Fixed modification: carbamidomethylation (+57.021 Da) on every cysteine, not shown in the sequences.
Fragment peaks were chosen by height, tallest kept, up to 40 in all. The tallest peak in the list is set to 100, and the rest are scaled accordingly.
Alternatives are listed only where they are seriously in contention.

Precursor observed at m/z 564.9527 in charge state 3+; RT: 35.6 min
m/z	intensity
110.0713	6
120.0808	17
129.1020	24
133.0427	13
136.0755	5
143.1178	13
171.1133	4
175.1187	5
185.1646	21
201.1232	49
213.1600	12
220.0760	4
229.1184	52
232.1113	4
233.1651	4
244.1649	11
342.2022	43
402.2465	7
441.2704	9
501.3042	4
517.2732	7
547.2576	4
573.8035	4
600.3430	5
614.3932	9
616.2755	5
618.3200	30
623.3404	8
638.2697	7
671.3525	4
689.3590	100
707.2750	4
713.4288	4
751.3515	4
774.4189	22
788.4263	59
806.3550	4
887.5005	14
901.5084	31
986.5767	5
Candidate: CSTVVCVICLEKPK
Confidence in the match: 0.99
Next best: -
Modified residues: only the fixed ones
Formula: C71H125N19O22S3
Protein: Zinc finger HIT domain-containing protein 3 (ZNHIT3, Q15649)
Position in protein: 6-19
Order not shown by the fragments: C1-V4, E11-K12, P13-K14
Fragment assignments:
110.0713	6	none
120.0808	17	none
129.1020	24	y1-H2O
133.0427	13	a1
136.0755	5	none
143.1178	13	none
171.1133	4	none
175.1187	5	none
185.1646	21	none
201.1232	49	none
213.1600	12	none
220.0760	4	a2
229.1184	52	none
232.1113	4	none
233.1651	4	none
244.1649	11	y2
342.2022	43	none
402.2465	7	none
441.2704	9	none
501.3042	4	y4
517.2732	7	none
547.2576	4	b5
573.8035	4	y9²⁺
600.3430	5	none
614.3932	9	y5
616.2755	5	none
618.3200	30	none
623.3404	8	y10²⁺
638.2697	7	none
671.3525	4	none
689.3590	100	none
707.2750	4	b6
713.4288	4	none
751.3515	4	none
774.4189	22	y6
788.4263	59	none
806.3550	4	b7
887.5005	14	y7
901.5084	31	none
986.5767	5	y8

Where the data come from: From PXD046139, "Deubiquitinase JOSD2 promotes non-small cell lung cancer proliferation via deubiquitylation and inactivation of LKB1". The sample comes from Homo sapiens. Recorded for this sample: material: cell lysate affinity pull-down. Digestion was done with trypsin. Run on Q Exactive Plus, fragmented with HCD.